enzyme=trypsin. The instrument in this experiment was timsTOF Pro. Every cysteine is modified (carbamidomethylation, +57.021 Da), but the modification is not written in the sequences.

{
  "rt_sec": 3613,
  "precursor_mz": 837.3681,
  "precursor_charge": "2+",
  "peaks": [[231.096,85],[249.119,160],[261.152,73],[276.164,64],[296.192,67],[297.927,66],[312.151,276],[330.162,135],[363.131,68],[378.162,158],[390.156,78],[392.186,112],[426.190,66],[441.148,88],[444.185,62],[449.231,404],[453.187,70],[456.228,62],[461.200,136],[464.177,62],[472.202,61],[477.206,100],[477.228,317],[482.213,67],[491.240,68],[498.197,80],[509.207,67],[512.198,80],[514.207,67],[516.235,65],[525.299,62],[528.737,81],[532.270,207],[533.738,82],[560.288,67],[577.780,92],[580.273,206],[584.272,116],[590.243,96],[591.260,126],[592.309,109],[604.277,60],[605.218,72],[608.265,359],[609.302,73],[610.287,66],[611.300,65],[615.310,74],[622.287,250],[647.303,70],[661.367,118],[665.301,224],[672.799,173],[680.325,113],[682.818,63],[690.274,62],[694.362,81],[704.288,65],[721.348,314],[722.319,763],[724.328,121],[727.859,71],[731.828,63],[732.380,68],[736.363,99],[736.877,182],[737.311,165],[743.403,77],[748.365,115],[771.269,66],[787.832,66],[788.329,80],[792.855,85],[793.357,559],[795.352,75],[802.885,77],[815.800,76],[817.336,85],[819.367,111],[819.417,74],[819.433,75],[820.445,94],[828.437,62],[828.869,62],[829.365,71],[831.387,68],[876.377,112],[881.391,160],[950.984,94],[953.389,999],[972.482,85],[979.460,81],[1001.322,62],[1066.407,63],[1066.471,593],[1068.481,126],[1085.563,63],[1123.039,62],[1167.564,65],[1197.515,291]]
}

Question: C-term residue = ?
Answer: Residue: lysine (K).

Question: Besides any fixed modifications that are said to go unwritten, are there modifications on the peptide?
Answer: No reportable modification.

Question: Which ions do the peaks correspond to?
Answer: y9 at 953.39 | y7 at 722.32 | y10 at 1066.47 | y8 at 793.36 | a4 at 449.23 | b5 at 608.27 | b4 at 477.23 | b6 at 721.35 | y11 at 1197.52 | b3-H2O at 312.15 | y6 at 665.30 | a5 at 580.27 | y12++ at 672.80 | y13++ at 737.31 | b7 at 881.39 | TEF internal at 378.16 | b3 at 330.16 | y4 at 392.19 | y11-H2O++ at 590.24 | TE internal at 231.10 | y10++ at 533.74 | y14++ isotope at 788.33 | y3 at 261.15 | y14++ at 787.83

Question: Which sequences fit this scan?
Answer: VTEFMLCAGSWMGGK
Conf.: 0.99

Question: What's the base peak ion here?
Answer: The ion observed at m/z 953.389 is y9. It represents the last 9 residues (CAGSWMGGK), charge 1+.

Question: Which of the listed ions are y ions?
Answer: y3, y4, y6, y7, y8, y9, y10, y11, y12, y13 and y14.

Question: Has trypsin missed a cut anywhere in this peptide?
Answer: Count: 0.